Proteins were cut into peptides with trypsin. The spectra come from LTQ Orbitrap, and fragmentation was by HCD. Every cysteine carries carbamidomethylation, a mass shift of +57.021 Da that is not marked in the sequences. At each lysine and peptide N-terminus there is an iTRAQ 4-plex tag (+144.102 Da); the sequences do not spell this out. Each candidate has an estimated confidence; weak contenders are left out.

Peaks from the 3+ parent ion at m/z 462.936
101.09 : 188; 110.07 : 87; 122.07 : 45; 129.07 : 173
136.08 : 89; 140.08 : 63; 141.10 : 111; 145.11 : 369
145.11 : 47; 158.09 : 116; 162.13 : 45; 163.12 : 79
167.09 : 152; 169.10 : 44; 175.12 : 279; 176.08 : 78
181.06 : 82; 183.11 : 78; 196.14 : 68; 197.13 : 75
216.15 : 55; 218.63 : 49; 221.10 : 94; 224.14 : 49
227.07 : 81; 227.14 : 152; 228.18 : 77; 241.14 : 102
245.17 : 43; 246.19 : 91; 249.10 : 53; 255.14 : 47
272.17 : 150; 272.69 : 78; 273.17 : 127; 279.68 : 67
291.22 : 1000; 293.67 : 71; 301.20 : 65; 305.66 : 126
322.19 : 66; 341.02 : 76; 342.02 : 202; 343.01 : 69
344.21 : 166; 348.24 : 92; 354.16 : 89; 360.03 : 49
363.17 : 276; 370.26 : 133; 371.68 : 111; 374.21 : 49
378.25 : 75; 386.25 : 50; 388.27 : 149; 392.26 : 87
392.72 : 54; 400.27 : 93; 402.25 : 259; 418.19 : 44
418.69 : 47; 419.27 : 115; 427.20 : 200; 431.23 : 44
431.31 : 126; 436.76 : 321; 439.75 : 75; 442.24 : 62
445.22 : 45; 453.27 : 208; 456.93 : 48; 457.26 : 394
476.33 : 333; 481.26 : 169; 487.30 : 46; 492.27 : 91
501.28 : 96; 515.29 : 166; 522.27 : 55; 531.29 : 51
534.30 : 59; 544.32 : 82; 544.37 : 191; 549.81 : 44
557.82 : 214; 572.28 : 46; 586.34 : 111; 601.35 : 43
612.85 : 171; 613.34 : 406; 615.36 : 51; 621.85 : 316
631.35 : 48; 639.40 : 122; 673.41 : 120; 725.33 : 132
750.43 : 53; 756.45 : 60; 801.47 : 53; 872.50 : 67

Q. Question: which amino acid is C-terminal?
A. Arginine, written R.

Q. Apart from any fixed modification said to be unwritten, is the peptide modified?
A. Negative.

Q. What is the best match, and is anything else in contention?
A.
#1 QIEAQEKPR (secure, 99%)

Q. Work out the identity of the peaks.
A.
145.11: whole tag
158.09: y(1)-NH3
175.12: y(1)
245.17: a(1)
255.14: y(2)-NH3
272.17: y(2)
272.69: y(3)(2+)
273.17: b(1)
386.25: b(2)
392.72: y(5)-NH3(2+)
436.76: y(6)(2+)
456.93: parent-H2O(3+)
457.26: parent-NH3(3+)
487.30: a(3)
492.27: y(7)-H2O(2+)
501.28: y(7)(2+)
515.29: b(3)
544.37: y(3)
549.81: b(7)-NH3(2+)
557.82: y(8)(2+)
586.34: b(4)
601.35: int(AQEK)
673.41: y(4)
801.47: y(5)
872.50: y(6)